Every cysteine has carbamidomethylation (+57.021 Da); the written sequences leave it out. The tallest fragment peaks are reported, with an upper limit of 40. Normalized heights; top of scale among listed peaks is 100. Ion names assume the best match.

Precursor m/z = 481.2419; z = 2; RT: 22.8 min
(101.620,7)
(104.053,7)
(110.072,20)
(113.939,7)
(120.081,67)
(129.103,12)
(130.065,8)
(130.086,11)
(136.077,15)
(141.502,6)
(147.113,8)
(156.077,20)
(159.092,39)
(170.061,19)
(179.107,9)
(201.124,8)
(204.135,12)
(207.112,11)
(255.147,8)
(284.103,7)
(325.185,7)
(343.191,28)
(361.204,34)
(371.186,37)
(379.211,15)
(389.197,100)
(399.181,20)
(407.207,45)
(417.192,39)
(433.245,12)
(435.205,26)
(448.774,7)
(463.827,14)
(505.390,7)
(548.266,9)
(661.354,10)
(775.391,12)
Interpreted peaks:
- 147.11: y1 +K
- 204.14: y2 +G
- 433.25: y5 +SAA
- 548.27: y6 +D
- 661.35: y7 +L
- 775.39: y8 +N
- 129.10: y1-H2O
- 130.09: y1-NH3
- 284.10: b2-NH3
- 159.09: imm(W)
Rank 1: WNLDSAAGK, 0.99
Mods: none; Theoretical neutral mass: 960.4665 Da; Matched intensity: 18%; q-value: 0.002; Precursor neutral mass: 960.469 Da; Residues the ladder does not order: S5-A7

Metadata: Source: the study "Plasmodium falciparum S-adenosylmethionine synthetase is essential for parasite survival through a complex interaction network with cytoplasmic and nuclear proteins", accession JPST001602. Recorded for this sample: organism: Plasmodium falciparum; strain: NF54; extract: streptavidin pull-down of biotinylated proteins; method: nanoLC-MS/MS Orbitrap Exploris 480 DDA positive mode. Protein digestion was performed with trypsin. Frag. method: HCD.